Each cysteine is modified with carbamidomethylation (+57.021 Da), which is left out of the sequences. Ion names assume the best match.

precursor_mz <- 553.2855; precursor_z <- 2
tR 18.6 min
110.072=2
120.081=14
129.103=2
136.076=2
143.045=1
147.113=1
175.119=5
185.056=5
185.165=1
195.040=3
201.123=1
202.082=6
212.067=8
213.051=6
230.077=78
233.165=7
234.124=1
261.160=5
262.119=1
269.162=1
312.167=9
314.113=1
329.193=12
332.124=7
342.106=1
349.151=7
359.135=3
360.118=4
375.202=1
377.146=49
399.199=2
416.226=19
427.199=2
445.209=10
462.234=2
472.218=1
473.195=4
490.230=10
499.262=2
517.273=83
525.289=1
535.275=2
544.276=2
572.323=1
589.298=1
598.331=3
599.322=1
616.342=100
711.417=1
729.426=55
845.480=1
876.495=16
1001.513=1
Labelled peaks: 175.119 is y1, 329.193 is y3, 416.226 is y4, 517.273 is y5, 616.342 is y6, 729.426 is y7, 876.495 is y8, 230.077 is b2, 377.146 is b3, 490.230 is b4, 589.298 is b5, 312.167 is y3-NH3, 399.199 is y4-NH3, 499.262 is y5-H2O, 598.331 is y6-H2O, 711.417 is y7-H2O, 212.067 is b2-H2O, 213.051 is b2-NH3, 359.135 is b3-H2O, 360.118 is b3-NH3, 472.218 is b4-H2O, 202.082 is a2, 349.151 is a3, 462.234 is a4, 544.276 is precursor-H2O^2+, 201.123 is VT internal, 233.165 is FL-CO internal, 234.124 is NF-CO internal, 261.160 is FL internal, 262.119 is NF internal, 375.202 is NFL internal, 120.081 is imm(F)
Potential peptides:
  DNFLVTSPGR 99%
Theoretical neutral mass: 1104.5564 Da; Precursor mass error: +0.1 ppm; From protein: SecA-related protein (VC_A0628, Q9KLW3); Location: 36-45; Taxon: Vibrio cholerae; Order not fixed by the main ion series: D1-N2, P8-G9

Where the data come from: The sample was sourced from Vibrio cholerae O1 biovar El Tor str. N16961. Sample conditions: strain: N16961; material: membrane fraction; fraction: gel band 10. The protease here was trypsin. Recorded on Orbitrap Fusion Lumos.